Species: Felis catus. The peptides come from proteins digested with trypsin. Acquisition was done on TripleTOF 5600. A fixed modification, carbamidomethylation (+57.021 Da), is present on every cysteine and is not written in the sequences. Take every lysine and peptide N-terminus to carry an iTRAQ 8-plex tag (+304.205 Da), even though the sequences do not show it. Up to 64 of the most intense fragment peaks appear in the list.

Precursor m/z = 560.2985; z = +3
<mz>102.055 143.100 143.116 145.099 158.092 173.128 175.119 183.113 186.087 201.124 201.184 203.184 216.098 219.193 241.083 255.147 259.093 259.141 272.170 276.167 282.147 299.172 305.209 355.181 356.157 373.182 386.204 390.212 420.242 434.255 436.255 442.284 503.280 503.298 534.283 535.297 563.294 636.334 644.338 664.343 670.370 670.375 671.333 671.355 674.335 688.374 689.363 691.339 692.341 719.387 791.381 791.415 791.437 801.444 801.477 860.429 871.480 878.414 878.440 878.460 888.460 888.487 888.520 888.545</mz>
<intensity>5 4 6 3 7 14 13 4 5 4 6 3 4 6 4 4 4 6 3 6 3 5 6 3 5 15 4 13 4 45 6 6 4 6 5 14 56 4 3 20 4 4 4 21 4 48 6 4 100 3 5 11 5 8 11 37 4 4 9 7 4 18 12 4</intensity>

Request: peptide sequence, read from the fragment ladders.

Neutral precursor mass: 1677.874 Da, from m/z 560.2985 at charge 3+.

Take water plus a proton (19.018) as the start and read the y series from the C-terminus:
y1 175.119: +156.101 = R
y2 276.167: +101.048 = T
y3 390.212: +114.045 = N
y4 503.298: +113.086 = L/I
y6 688.374: +185.076 = a gap, perhaps A + N, or G + Q
y8 888.487: +200.113 = a gap, perhaps L/I + S, or T + V
The whole peptide (MH+) lies 790.39 above the last y ion, matching a stretch of undetermined residues

Take a proton (1.007) as the start and read the b series from the N-terminus:
b1 434.255: +433.248 = E with the terminal +304.21
b2 563.294: +129.039 = E
b3 692.341: +129.047 = E
b4 791.415: +99.074 = V
b5 878.440: +87.025 = S

b 878.440 plus y 688.374 differs from the neutral mass plus two protons by 113.07 = L/I

Putting the steps together: EEEVSL<185.076>LNTR. This is not a full sequence. Read L as L or I.

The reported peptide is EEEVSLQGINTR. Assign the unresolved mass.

185.076 Da is QG, whose residues add up to 185.080.
Peptide mass: 1677.884 Da (calculated).

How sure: 99%
Explained peaks: imm(E) 102.055, y1-NH3 158.092, int. SL-CO 173.128, y1 175.119, int. SL-H2O 183.113, int. QG 186.087, int. SL 201.124, int. NT 216.098, int. EE-H2O 241.083, int. EE 259.093, y2-NH3 259.141, y2 276.167, int. LQG 299.172, y3-NH3 373.182, int. SLQG 386.204, y3 390.212, b1 434.255, y4 503.298, a2 535.297, b2 563.294, a3 664.343, y6-H2O 670.370, y6-NH3 671.355, b3-H2O 674.335, y6 688.374, b3 692.341, b4 791.415, b5-H2O 860.429, b5 878.440, y8 888.487